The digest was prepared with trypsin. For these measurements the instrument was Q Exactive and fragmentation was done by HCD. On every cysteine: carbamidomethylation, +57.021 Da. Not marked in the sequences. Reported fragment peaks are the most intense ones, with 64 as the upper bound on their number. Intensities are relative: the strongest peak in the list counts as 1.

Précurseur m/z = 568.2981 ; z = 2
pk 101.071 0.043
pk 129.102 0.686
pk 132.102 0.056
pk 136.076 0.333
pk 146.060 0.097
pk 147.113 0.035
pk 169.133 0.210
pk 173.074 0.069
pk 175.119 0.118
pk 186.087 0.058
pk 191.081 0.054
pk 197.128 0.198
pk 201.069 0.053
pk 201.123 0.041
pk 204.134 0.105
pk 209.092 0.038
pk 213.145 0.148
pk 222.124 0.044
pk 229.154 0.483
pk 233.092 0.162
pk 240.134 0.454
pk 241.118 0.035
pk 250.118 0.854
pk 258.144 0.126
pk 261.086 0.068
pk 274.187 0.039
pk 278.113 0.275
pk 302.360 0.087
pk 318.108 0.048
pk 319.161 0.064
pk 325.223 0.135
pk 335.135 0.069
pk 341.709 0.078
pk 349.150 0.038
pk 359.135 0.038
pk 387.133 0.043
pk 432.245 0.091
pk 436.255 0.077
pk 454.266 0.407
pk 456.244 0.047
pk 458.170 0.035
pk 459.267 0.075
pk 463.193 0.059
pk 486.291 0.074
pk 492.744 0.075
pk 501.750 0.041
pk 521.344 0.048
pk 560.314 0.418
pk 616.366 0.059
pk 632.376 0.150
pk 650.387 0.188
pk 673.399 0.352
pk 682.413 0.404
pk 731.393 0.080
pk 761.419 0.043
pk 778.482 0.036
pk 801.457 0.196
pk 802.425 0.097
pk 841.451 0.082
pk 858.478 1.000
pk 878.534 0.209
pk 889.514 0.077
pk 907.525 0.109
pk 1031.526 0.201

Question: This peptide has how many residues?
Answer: Residue count: 10.

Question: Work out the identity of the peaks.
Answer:
- y8, 858.48
- a2, 250.12
- y5, 560.31
- y6, 673.40
- imm. Y, 136.08
- b2, 278.11
- y7, 801.46
- y1, 175.12
- y8-NH3, 841.45
- y4, 459.27
- b3, 335.14
- b2-NH3, 261.09
- b4, 463.19
- b3-NH3, 318.11
- imm. Q, 101.07
- y2, 274.19
- int YGQ, 349.15

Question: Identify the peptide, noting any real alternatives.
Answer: NYGQITNAVR
Est. probability: 99%
Lower-ranked matches: -